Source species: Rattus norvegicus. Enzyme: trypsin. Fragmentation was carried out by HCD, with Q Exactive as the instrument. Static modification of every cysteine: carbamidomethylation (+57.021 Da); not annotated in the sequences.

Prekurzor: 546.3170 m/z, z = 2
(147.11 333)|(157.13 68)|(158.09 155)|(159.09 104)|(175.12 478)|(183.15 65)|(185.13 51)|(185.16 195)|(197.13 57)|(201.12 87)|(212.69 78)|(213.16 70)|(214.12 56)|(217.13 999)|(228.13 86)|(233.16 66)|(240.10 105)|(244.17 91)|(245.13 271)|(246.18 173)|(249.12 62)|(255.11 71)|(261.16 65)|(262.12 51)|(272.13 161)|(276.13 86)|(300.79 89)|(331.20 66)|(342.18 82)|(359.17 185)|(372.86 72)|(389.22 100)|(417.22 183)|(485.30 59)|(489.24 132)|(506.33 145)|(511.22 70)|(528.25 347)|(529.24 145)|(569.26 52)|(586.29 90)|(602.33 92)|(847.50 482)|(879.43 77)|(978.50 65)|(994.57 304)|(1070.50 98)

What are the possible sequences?
PFNVQFLVK (0.99)

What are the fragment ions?
147.11 -> y1 +K; 246.18 -> y2 +V; 506.33 -> y4 +FL; 847.50 -> y7 +NVQ; 994.57 -> y8 +F; 245.13 -> b2 +PF; 359.17 -> b3 +N; 586.29 -> b5 +VQ; 569.26 -> b5-NH3; 217.13 -> a2; 185.16 -> int(LV-CO); 213.16 -> int(LV); 214.12 -> int(NV); 228.13 -> int(VQ); 233.16 -> int(FL-CO); 261.16 -> int(FL); 262.12 -> int(FN); 276.13 -> int(QF); 342.18 -> int(NVQ); 389.22 -> int(QFL); 489.24 -> int(FNVQ)

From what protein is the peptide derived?
Carbamoyl-phosphate synthase [ammonia], mitochondrial (Cps1, P07756), residues 1239 to 1247.

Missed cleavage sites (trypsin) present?
No missed sites.

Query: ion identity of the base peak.
The peak at m/z 217.13 comes from a2, that is, the first 2 residues (PF), charge 1+, minus CO.